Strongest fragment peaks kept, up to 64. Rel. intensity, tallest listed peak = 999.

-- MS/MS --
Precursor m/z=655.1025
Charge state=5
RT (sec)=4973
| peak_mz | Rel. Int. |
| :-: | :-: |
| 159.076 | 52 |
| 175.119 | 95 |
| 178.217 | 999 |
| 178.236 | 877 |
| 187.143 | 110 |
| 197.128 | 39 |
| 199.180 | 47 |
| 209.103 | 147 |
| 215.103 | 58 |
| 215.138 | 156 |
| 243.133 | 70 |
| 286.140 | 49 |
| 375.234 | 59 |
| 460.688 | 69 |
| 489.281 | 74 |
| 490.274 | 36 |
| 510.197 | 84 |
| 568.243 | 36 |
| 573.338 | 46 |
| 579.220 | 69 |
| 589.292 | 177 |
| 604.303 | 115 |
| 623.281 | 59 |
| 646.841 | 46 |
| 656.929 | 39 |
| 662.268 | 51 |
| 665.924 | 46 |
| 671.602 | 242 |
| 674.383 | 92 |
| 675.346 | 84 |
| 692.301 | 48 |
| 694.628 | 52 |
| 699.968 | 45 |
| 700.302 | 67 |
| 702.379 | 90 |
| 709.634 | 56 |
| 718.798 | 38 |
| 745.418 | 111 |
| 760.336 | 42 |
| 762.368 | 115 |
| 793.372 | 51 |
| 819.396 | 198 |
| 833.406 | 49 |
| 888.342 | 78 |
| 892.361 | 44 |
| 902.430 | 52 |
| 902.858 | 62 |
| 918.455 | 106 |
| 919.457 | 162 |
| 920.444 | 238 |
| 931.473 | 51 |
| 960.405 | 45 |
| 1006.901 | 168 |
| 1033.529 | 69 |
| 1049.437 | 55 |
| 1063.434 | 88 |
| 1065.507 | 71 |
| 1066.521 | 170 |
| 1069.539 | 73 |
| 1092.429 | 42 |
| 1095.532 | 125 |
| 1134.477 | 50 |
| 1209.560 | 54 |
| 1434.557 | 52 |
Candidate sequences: {"AHDADLHC[Carbamidomethyl]VDWNPHDDNLILTGSADNTVR": 0.99}
Mods: carbamidomethylation on C8 | Chemical formula: C137H207N43O49S | Calculated monoisotopic mass: 3270.4749 Da | Precursor error: +0.4 ppm | Matched intensity: 34% | Taxon: Arabidopsis thaliana | Precursor neutral mass: 3270.476 Da
What each peak is:
175.119: y_1
209.103: b_2
375.234: y_3
460.688: b_8^2
489.281: y_4
510.197: b_5
604.303: y_5
623.281: b_6
671.602: b_17^3
675.346: y_6
692.301: internal-PHDDNL
760.336: b_7
762.368: y_7
819.396: y_8
892.361: b_15^2
902.430: y_9-H2O
919.457: y_17^2
920.444: y_9
1006.901: b_17^2
1033.529: y_10
1063.434: b_18^2
1134.477: b_10
1434.557: b_12

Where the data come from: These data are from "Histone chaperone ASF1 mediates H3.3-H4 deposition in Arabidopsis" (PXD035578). Taxon: Arabidopsis thaliana. Sample conditions: strain: Col-0; method: IP-MS, 140 min gradient, Orbitrap. Digestion enzyme: trypsin. Fragmentation method: HCD.